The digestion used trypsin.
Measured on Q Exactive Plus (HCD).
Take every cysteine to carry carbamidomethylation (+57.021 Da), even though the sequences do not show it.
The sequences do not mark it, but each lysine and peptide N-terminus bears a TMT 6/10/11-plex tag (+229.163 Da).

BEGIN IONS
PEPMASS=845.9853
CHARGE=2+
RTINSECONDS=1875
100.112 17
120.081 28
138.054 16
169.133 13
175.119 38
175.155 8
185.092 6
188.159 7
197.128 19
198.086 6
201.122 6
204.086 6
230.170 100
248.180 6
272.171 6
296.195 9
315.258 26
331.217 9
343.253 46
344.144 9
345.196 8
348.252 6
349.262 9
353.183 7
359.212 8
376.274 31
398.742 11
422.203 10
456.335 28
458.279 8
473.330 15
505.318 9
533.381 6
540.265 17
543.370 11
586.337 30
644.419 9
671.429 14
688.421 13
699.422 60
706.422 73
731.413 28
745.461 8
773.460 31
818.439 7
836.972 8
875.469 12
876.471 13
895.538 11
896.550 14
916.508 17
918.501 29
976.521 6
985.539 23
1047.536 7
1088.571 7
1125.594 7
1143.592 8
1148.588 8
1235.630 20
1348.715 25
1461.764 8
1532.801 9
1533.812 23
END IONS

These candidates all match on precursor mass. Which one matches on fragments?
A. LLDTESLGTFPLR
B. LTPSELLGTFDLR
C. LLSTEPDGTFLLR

C, that is, LLSTEPDGTFLLR.

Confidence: 99%
Fragment matches: y1 at 175.119, y6 at 706.422, y8 at 918.501, y9 at 1047.536, y10 at 1148.588, y11 at 1235.630, y12 at 1348.715, b1 at 343.253, b2 at 456.335, b3 at 543.370, b4 at 644.419, b5 at 773.460, b7 at 985.539, b9 at 1143.592, y6-H2O at 688.421, b9-H2O at 1125.594, a1 at 315.258, a5 at 745.461, p-H2O^2+ at 836.972, imm F at 120.081, tag ion at 230.170